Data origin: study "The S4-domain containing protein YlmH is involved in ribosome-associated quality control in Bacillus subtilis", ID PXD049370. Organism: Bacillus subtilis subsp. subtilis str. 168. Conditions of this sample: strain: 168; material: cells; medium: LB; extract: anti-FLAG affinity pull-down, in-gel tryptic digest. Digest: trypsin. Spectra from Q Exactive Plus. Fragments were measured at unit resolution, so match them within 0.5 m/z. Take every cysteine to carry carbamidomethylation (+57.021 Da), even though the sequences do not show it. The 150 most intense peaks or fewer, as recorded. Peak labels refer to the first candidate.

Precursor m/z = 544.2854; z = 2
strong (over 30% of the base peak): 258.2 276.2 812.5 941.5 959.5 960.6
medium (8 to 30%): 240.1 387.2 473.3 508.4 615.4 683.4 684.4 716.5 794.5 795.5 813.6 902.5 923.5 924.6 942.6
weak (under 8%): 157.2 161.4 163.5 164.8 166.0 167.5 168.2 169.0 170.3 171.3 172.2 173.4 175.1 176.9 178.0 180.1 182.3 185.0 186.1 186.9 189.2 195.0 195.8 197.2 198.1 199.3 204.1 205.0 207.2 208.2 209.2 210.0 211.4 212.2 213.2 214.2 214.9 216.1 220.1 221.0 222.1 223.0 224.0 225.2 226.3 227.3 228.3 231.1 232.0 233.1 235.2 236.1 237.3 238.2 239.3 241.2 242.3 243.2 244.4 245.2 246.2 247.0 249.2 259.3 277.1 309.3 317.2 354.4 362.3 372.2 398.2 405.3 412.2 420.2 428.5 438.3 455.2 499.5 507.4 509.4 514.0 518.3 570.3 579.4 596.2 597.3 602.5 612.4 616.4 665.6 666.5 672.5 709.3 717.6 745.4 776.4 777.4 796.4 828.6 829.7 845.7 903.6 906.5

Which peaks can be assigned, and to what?
276.2: y2+ +EK | 405.3: y3+ +E | 518.3: y4+ +I | 615.4: y5+ +P | 716.5: y6+ +T | 902.5: y8+ +GE | 959.5: y9+ +G | 186.1: b2+ +KG | 372.2: b4+ +GE | 473.3: b5+ +T | 683.4: b7+ +PI | 812.5: b8+ +E | 941.5: b9+ +E | 258.2: y2-H2O+ | 387.2: y3-H2O+ | 455.2: b5-H2O+ | 794.5: b8-H2O+ | 923.5: b9-H2O+ | 616.4: y5+ 13C | 684.4: b7+ 13C | 717.6: y6+ 13C | 813.6: b8+ 13C | 903.6: y8+ 13C | 942.6: b9+ 13C | 960.6: y9+ 13C

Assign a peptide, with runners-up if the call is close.
KGGETPIEEK, probability 99%

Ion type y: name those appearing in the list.
y2, y3, y4, y5, y6, y8 and y9.

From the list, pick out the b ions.
b2, b4, b5, b7, b8 and b9.

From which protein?
Teichoic acid poly(glycerol phosphate) polymerase (tagF, P13485), residues 210 to 219.